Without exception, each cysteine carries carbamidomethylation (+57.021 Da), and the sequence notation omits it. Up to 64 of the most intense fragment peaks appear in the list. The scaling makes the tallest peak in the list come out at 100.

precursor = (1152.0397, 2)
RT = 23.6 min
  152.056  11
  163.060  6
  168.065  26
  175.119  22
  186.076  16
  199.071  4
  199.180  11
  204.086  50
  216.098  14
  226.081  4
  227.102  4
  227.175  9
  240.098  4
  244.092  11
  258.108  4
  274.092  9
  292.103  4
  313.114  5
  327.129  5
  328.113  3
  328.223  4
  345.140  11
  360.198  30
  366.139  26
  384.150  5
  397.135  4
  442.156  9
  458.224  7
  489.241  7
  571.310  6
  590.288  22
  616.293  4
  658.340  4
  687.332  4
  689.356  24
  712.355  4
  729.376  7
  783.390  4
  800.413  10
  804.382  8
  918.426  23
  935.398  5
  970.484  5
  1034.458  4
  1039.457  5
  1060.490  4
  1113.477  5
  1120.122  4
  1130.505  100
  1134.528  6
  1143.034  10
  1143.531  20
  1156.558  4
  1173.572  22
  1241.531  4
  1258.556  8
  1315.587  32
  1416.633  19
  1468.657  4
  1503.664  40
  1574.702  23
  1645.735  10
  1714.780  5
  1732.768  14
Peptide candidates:
1) ILTNESAASTGQPDNDVTEGQR: 0.99
Mods: none
Chemical formula: C92H151N29O40
Monoisotopic mass: 2302.0673 Da
Precursor mass error: -1.1 ppm
Bonds covered: 17 of 21
Observed mass: 2302.065 Da
Order not shown by the fragments: N4-E5, P13-D14, G20-Q21
Peak labels:
y_1 175.119
y_3 360.198
y_4 489.241
y_5 590.288
y_6 689.356
y_7 804.382
y_8 918.426
y_10 1130.505
y_11 1258.556
y_12 1315.587
y_13 1416.633
y_14 1503.664
y_15 1574.702
y_16 1645.735
y_17 1732.768
b_2 227.175
b_3 328.223
b_5 571.310
b_6 658.340
b_7 729.376
b_8 800.413
b_12 1173.572
y_10-NH3 1113.477
y_11-NH3 1241.531
b_7-NH3 712.355
b_8-NH3 783.390
b_10-H2O 970.484
a_2 199.180
p-H2O²⁺ 1143.034
p-NH3²⁺ 1143.531
TN internal 216.098
NE-H2O internal 226.081
NE internal 244.092
PDN internal 327.129
TNE internal 345.140
PDND internal 442.156
LTNE internal 458.224

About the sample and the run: Protease: trypsin. Ion dissociation was performed by HCD.